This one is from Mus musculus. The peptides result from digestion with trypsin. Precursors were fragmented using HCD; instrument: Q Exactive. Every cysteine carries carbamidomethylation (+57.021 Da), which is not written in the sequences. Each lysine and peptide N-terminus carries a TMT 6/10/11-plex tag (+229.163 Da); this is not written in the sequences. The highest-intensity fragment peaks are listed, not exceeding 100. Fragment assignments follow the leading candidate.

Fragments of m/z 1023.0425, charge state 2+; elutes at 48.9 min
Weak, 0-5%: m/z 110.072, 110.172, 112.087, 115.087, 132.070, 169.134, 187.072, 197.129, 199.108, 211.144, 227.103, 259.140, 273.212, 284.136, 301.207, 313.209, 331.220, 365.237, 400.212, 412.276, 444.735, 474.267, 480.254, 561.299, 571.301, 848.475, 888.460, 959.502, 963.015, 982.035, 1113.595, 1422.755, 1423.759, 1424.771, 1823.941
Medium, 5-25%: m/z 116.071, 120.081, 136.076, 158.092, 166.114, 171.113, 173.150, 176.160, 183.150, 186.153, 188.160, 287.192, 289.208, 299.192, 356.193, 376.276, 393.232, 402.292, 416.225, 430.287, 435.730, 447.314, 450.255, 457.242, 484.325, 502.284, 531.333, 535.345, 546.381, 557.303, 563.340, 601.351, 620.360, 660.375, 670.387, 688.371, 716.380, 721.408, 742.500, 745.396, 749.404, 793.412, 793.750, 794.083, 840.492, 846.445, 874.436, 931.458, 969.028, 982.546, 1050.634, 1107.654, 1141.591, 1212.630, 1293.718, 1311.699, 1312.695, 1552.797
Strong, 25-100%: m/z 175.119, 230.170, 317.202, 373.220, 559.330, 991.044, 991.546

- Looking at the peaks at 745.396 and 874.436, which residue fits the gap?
  The observed gap, 129.040, agrees with the residue mass of glutamate (E), 129.043.

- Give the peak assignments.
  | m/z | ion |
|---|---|
| 112.09 | imm R-NH3 |
| 158.09 | y1-NH3 |
| 175.12 | y1 |
| 230.17 | whole tag |
| 259.14 | y2-NH3 |
| 289.21 | a1 |
| 317.20 | b1 |
| 356.19 | y3-NH3 |
| 373.22 | y3 |
| 402.29 | a2 |
| 412.28 | b2-H2O |
| 430.29 | b2 |
| 457.24 | y4-NH3 |
| 474.27 | y4 |
| 531.33 | a3 |
| 557.30 | y5-CH4SO |
| 559.33 | b3 |
| 660.38 | a4 |
| 670.39 | y6-CH4SO |
| 688.37 | b4 |
| 716.38 | y6-H2O |
| 745.40 | b5 |
| 840.49 | y8-CH4SO |
| 846.45 | a6 |
| 874.44 | b6 |
| 931.46 | b7 |
| 991.04 | p-CH4SO++ |
| 991.55 | p-CH4SO++ isotope |
| 1050.63 | y10-CH4SO |
| 1107.65 | y11-CH4SO |
| 1113.60 | a9 |
| 1141.59 | b9 |
| 1212.63 | b10 |
| 1293.72 | y13-CH4SO |
| 1311.70 | b11 |
| 1312.70 | b11 isotope |
| 1422.76 | y14-CH4SO |
| 1423.76 | y14-CH4SO isotope |
| 1424.77 | y14-CH4SO 2nd isotope |

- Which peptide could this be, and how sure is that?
  SLEEGEGPIAVIM[+15.9949]TPTR, 99%

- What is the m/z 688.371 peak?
  m/z 688.371 is b4: the first 4 residues (SLEE), charge 1+.

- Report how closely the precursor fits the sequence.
  Against the calculated m/z of 1023.0429, the error is -0.4 ppm.